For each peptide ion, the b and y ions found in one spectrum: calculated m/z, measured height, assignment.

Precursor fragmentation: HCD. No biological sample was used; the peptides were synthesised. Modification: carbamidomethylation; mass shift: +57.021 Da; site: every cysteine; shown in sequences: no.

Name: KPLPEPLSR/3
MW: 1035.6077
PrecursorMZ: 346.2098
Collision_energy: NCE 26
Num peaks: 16
175.12 84 y1
218.65 43 b4^2
226.15 151 b2
236.65 477 y4^2
262.15 303 y2
283.17 6 b5^2
331.70 7 b6^2
339.24 571 b3
349.70 12 y6^2
375.24 370 y3
436.29 342 b4
472.29 999 y4
565.33 340 b5
601.33 16 y5
662.39 9 b6
698.38 11 y6

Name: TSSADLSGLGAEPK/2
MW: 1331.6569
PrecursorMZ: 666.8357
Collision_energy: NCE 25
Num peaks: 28
147.11 60 y1
189.09 351 b2
244.17 533 y2
276.12 72 b3
347.16 73 b4
373.21 99 y3
436.25 14 y9^2
444.25 49 y4
462.18 225 b5
493.76 31 y10^2
501.27 332 y5
572.80 123 y12^2
575.27 116 b6
614.35 76 y6
616.31 73 y13^2
662.30 132 b7
671.37 540 y7
719.32 43 b8
758.40 999 y8
832.40 66 b9
871.49 370 y9
889.43 144 b10
960.46 43 b11
986.52 449 y10
1057.55 242 y11
1089.51 71 b12
1144.58 400 y12
1231.62 27 y13

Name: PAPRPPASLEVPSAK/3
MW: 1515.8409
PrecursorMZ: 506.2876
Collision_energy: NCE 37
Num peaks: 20
147.11 529 y1
169.10 554 b2
218.15 287 y2
260.16 47 b5^2
266.15 83 b3
305.18 143 y3
387.72 50 b8^2
402.23 999 y4
422.25 45 b4
501.30 124 y5
508.78 116 b10^2
548.31 77 y11^2
630.35 72 y6
674.88 710 y13^2
687.39 73 b7
710.40 232 y14^2
743.43 86 y7
774.43 122 b8
1016.55 121 b10
1095.60 115 y11

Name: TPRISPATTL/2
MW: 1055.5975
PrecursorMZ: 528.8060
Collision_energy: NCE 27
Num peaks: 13
132.10 218 y1
233.15 752 y2
326.69 43 b6^2
334.20 74 y3
355.21 42 b3
362.21 74 b7^2
412.73 270 b8^2
463.26 128 b9^2
502.29 82 y5
555.32 236 b5
723.41 671 b7
824.46 999 b8
925.51 298 b9

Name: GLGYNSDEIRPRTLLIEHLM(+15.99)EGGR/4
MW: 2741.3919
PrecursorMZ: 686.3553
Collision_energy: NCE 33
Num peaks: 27
171.11 294 b2
175.12 72 y1
228.13 168 b3
289.16 139 y3
339.67 138 y6^2
391.20 39 b4
408.20 140 y7^2
418.20 148 y4
546.63 30 y14^3
565.24 300 y5
592.27 42 b6
636.36 125 y16^3
678.32 305 y6
679.37 144 y17^3
689.03 222 b18^3
717.72 107 y18^3
746.73 74 y19^3
784.74 158 y20^3
815.38 52 y7
818.75 59 b21^3
819.44 79 y14^2
837.76 349 b22^3
839.10 147 y21^3
843.45 62 b15^2
858.10 999 y22^3
964.52 646 b17^2
1033.04 216 b18^2

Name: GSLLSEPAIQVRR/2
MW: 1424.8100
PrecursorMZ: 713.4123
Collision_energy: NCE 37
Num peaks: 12
175.12 607 y1
258.14 325 b3
371.23 109 b4
420.26 999 y7^2
430.29 25 y3
484.79 118 y8^2
528.30 149 y9^2
584.84 165 y10^2
641.39 111 y11^2
839.52 472 y7
968.56 106 y8
1055.60 360 y9

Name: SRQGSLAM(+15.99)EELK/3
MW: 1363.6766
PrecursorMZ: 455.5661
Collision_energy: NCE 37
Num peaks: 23
147.11 311 y1
186.60 16 b3^2
215.11 18 b4^2
244.14 163 b2
258.63 60 b5^2
260.20 419 y2
315.17 16 b6^2
333.16 20 y5^2
350.69 13 b7^2
368.68 19 y6^2
372.20 59 b3
389.24 121 y3
429.22 213 b4
516.25 999 b5
518.28 285 y4
629.34 483 b6
639.33 10 y11^2
665.32 310 y5
700.37 195 b7
736.35 273 y6
847.41 9 b8
849.44 18 y7
976.45 7 b9

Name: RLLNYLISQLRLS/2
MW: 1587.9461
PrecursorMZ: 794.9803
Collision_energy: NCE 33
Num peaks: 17
219.13 72 y2
387.24 83 b6^2
443.78 123 b7^2
497.32 88 b4
551.32 64 b9^2
660.38 199 b5
660.39 199 y11^2
685.92 999 b11^2
703.41 108 y6
742.46 330 b12^2
773.47 215 b6
816.49 103 y7
886.55 343 b7
929.58 125 y8
1101.64 222 b9
1319.77 124 y11
1432.85 155 y12

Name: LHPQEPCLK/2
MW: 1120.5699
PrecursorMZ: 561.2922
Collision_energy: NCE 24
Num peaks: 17
147.11 7 y1
251.15 692 b2
260.20 3 y2
348.20 3 b3
431.70 2 b7^2
436.22 112 y7^2
476.26 3 b4
488.24 2 b8^2
504.75 78 y8^2
517.28 50 y4
605.30 15 b5
646.32 11 y5
702.36 1 b6
774.38 9 y6
862.39 6 b7
871.43 999 y7
975.47 8 b8

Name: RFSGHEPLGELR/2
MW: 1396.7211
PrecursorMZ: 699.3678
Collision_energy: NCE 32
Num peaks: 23
175.12 503 y1
288.20 999 y2
357.67 51 b6^2
406.20 65 b7^2
448.23 29 b4
462.74 53 b8^2
474.27 37 y4
491.25 74 b9^2
547.78 30 y10^2
555.77 222 b10^2
585.29 95 b5
612.31 90 b11^2
621.32 75 y11^2
684.40 642 y6
714.33 566 b6
813.45 81 y7
924.47 69 b8
950.51 38 y8
981.49 72 b9
1094.56 135 y10
1110.53 629 b10
1223.62 145 b11
1241.63 189 y11